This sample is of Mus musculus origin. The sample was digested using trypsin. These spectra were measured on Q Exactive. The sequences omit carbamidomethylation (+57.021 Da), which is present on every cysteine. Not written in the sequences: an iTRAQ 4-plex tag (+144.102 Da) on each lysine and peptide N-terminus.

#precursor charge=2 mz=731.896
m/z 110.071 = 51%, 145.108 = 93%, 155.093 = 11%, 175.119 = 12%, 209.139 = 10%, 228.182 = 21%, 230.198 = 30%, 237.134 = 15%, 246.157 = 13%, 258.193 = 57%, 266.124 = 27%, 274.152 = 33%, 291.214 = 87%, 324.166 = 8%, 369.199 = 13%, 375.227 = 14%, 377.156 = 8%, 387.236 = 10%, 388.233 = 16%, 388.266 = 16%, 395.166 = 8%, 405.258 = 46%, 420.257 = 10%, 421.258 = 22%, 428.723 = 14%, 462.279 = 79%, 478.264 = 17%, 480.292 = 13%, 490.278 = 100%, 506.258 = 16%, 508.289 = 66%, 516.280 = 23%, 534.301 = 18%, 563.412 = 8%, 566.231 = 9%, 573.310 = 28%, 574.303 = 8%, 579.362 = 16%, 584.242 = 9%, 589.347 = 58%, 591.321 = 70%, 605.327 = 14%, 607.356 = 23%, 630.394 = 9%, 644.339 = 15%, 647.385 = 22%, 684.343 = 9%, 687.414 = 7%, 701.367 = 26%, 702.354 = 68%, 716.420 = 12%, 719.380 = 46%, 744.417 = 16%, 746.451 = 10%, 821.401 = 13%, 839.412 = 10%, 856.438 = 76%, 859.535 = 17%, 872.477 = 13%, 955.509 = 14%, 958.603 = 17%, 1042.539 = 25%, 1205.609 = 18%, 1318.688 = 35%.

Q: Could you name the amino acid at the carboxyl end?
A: The residue is lysine (K).

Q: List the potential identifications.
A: {"LYSVHQEGNK": 0.99}

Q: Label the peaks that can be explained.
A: [(291.214, "y1"), (405.258, "y2"), (462.279, "y3"), (591.321, "y4"), (719.380, "y5"), (856.438, "y6"), (428.723, "y6 2+"), (955.509, "y7"), (1042.539, "y8"), (1205.609, "y9"), (258.193, "b1"), (421.258, "b2"), (508.289, "b3"), (607.356, "b4"), (744.417, "b5"), (872.477, "b6"), (388.233, "y2-NH3"), (573.310, "y4-H2O"), (701.367, "y5-H2O"), (702.354, "y5-NH3"), (839.412, "y6-NH3"), (490.278, "b3-H2O"), (589.347, "b4-H2O"), (230.198, "a1"), (480.292, "a3"), (579.362, "a4"), (716.420, "a5"), (209.139, "internal-VH-CO"), (237.134, "internal-VH"), (266.124, "internal-HQ"), (324.166, "internal-SVH"), (377.156, "internal-HQE-H2O"), (395.166, "internal-HQE"), (110.071, "immonium H"), (145.108, "cleaved tag")]

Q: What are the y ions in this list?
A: y1, y2, y3, y4, y5, y6, y7, y8 and y9.

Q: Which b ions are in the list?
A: b1, b2, b3, b4, b5 and b6.

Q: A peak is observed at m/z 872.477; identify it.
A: m/z 872.477 represents b6, namely the first 6 residues (LYSVHQ), charge 1+.

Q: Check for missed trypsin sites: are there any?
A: Missed cleavages: none.